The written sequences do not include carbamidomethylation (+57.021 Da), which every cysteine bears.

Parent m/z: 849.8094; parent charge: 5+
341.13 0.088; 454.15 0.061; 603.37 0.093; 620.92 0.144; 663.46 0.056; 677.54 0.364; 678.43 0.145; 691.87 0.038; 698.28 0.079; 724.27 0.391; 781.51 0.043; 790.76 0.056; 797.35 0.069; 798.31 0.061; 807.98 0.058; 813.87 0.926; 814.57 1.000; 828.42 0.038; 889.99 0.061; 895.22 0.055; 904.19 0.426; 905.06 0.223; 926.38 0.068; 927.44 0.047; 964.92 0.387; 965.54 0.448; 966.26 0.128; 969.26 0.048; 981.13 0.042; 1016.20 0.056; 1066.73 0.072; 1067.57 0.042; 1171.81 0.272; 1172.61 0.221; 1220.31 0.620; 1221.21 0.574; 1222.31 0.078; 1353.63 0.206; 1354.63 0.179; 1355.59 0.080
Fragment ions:
y14²⁺: 724.27
y15²⁺: 781.51
y8: 797.35
b8-H2O: 966.26
y19²⁺: 1016.20
Matches:
1. CQDGSLWHQEAVTACAVTSLIKDLNINDHNGNPSAPPSK - 60%
Measured neutral mass: 4244.011 Da

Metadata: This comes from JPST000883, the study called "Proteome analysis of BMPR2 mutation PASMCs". The sample comes from Mus musculus. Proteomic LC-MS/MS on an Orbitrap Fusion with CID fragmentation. Protease used: trypsin. What were the spectra measured on? Orbitrap Fusion ETD. Low-resolution MS/MS; allow 0.5 m/z on fragment masses.